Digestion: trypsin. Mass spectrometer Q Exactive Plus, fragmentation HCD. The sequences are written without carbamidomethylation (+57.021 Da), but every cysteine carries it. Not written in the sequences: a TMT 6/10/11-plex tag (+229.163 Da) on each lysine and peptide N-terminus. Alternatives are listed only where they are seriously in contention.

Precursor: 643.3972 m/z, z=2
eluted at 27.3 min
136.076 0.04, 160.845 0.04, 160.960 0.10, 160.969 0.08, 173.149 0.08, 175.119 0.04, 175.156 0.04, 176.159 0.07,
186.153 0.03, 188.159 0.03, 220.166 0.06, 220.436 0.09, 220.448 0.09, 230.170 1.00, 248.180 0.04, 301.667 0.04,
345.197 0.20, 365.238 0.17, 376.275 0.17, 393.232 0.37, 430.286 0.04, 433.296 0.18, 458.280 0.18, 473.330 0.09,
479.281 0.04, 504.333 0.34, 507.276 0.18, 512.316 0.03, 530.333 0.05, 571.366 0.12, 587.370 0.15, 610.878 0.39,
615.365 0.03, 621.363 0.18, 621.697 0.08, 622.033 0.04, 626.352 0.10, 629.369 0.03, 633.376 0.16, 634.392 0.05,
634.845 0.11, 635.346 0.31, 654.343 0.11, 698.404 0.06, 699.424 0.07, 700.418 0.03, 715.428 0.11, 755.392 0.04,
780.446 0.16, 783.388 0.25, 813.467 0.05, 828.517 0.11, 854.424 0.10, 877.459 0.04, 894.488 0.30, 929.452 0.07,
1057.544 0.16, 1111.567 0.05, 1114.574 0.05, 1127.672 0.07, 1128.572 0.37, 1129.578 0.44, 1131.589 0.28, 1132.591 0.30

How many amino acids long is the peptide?
It has 8 residues.

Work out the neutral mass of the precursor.
Neutral mass: 1284.780 Da; formula: (m/z − 1.00728) × 2.

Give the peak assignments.
y1 376.275
y2 473.330
y4 587.370
y5 715.428
y6 828.517
b1 345.197
b2 458.280
b3 571.366
b4 699.424
b6 813.467
y5-17 698.404
a2 430.286
parent-18^2 634.392
cleaved tag 230.170

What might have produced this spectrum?
DLIQGGPK, probability 0.99

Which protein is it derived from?
Cell shape-determining protein MreB (mreB, A0A6P1ZIH9), residues 236 to 243.

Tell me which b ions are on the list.
b1, b2, b3, b4 and b6.

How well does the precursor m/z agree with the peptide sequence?
Calculated m/z: 643.3976; error: -0.7 ppm.